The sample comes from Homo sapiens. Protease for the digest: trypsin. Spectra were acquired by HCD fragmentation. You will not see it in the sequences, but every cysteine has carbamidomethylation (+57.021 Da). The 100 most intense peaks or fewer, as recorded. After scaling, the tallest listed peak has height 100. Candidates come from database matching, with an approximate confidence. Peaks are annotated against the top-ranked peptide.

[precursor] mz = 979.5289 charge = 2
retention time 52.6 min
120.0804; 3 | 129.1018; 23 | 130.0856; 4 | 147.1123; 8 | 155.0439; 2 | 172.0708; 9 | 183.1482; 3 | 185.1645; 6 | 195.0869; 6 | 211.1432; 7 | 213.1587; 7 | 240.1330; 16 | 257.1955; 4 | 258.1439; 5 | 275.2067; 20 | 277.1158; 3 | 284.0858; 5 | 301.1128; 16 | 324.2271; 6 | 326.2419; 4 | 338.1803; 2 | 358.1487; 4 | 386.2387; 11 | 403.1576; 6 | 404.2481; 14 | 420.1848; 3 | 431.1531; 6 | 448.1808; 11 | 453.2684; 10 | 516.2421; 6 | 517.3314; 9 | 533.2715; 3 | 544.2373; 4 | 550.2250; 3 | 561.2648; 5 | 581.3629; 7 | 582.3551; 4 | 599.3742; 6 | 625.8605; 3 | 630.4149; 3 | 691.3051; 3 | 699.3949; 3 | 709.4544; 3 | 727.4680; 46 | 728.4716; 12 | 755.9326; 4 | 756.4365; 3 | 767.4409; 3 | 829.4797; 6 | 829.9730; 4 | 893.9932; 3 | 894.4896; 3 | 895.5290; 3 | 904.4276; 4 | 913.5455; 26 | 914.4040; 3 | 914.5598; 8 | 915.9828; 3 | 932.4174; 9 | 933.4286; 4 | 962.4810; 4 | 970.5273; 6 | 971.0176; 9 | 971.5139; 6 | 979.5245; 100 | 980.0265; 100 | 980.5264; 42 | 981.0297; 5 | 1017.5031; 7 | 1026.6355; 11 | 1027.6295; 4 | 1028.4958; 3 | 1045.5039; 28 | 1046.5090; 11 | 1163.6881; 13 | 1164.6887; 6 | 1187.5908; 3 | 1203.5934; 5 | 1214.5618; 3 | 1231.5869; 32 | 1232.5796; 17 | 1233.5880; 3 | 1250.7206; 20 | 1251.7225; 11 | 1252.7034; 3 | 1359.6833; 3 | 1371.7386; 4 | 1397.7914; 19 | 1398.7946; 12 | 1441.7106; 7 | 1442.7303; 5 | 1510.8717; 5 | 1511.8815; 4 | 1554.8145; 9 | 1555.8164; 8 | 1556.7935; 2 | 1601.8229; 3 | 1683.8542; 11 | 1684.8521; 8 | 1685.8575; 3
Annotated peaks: precursor^2 = 979.5245, precursor^2+i = 980.0265, y6 = 727.4680, precursor^2+2i = 980.5264, b10 = 1231.5869, b9 = 1045.5039, y7 = 913.5455, y1-18 = 129.1018, y10 = 1250.7206, y2 = 275.2067, y11 = 1397.7914, b10+i = 1232.5796, internal EK-18 = 240.1330, b3 = 301.1128, y3 = 404.2481, y9 = 1163.6881, y6+i = 728.4716, y11+i = 1398.7946, b14 = 1683.8542, b4 = 448.1808, y8 = 1026.6355, y3-18 = 386.2387, y10+i = 1251.7225, b9+i = 1046.5090, internal PLIE = 453.2684, precursor-17^2 = 971.0176, b2 = 172.0708, y4 = 517.3314, b8 = 932.4174, b13 = 1554.8145, b14+i = 1684.8521, y1 = 147.1123, b13+i = 1555.8164, internal PLIEK = 581.3629, b12 = 1441.7106, internal PL = 211.1432, precursor-17^2+i = 971.5139, precursor-18^2 = 970.5273, y13^2 = 829.4797, y9+i = 1164.6887, b4-17 = 431.1531, internal PLI = 324.2271, b5 = 561.2648, a10 = 1203.5934, internal EK = 258.1439, y12 = 1510.8717, precursor^2+3i = 981.0297, b3-17 = 284.0858, y12+i = 1511.8815, b5-17 = 544.2373, y2-18 = 257.1955, a8 = 904.4276, y12^2 = 755.9326, b8+i = 933.4286, y1-17 = 130.0856, y6-18 = 709.4544, a5 = 533.2715, a4 = 420.1848, b8-18 = 914.4040, F immonium = 120.0804, b6-17 = 691.3051, b10-17 = 1214.5618, y7-18 = 895.5290, y12^2+i = 756.4365, internal PL-28 = 183.1482, internal EF = 277.1158, y10^2 = 625.8605, y5 = 630.4149, y14^2+i = 894.4896, y11^2 = 699.3949, b10+2i = 1233.5880, y14^2 = 893.9932, b14+2i = 1685.8575, b2-17 = 155.0439, internal SHL = 338.1803
Likeliest peptide: GNEFLFSHLWPLIEKK
Estimated confidence: 0.99
Mods: none | Monoisotopic mass: 1957.0462 Da | Bonds covered: 14 of 15 | Species: Homo sapiens